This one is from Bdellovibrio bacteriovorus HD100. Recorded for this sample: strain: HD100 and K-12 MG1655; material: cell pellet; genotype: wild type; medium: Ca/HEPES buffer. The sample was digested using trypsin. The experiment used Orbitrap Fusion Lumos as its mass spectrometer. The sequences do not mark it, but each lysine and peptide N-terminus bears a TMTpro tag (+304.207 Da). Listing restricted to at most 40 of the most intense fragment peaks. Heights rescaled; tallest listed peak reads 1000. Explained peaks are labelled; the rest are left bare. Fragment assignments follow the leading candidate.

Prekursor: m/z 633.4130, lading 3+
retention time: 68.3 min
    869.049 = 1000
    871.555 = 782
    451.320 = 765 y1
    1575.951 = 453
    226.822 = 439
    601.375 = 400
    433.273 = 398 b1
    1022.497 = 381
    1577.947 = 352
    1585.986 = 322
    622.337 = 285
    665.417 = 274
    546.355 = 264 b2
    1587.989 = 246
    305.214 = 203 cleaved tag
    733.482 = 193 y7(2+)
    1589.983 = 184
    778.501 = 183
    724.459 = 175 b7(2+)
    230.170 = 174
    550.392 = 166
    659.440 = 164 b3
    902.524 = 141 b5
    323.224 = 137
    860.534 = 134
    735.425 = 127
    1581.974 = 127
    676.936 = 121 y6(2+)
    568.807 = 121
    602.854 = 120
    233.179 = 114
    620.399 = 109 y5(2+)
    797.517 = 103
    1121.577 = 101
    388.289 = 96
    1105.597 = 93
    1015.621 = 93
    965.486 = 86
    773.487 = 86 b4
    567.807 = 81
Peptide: QILNELKK
Conf.: 99%
Lower-ranked matches: -
PTMs: only the fixed ones | Precursor mass error: -0.6 ppm | Protein match: Pkn protein (pkn, Q6MIK7) | Protein positions: 101-108 | Taxon: Bdellovibrio bacteriovorus | Residues the ladder does not order: L6-K7